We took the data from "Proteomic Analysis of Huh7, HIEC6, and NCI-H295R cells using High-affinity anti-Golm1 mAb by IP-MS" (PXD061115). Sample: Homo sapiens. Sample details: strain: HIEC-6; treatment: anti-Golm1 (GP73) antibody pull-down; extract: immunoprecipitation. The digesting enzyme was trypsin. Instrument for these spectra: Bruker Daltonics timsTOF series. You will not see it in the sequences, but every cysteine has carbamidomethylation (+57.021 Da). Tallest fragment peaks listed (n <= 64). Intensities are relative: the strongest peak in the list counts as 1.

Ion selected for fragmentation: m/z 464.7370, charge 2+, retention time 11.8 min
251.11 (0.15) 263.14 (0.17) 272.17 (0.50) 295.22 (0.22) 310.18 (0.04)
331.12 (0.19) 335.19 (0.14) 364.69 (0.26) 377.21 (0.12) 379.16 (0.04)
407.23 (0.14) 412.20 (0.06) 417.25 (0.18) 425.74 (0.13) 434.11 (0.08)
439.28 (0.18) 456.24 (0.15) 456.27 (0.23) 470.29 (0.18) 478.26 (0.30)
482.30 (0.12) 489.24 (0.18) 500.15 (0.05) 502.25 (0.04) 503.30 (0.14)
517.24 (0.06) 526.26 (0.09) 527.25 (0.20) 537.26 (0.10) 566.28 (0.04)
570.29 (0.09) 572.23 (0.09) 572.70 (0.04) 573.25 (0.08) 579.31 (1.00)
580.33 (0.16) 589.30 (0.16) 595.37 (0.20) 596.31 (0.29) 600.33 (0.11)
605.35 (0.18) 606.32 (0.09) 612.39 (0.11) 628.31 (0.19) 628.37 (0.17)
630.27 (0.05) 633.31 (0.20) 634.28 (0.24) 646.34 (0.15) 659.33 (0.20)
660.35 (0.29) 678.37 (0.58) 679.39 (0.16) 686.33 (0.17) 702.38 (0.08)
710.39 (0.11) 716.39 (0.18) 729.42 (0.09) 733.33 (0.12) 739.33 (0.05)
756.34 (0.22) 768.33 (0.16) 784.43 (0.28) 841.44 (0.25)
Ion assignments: 251.11 [b2], 377.21 [y3], 478.26 [y4], 579.31 [y5], 678.37 [y6], 841.44 [y7]
ID: SYVTTSTR[Methyl]
Match probability: 85%
Error: -7.2 ppm
Matched intensity: 22%
Bonds covered: 5 of 7
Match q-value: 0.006
Neutral mass: 927.459 Da
Residues whose order the peaks leave open: S6-R8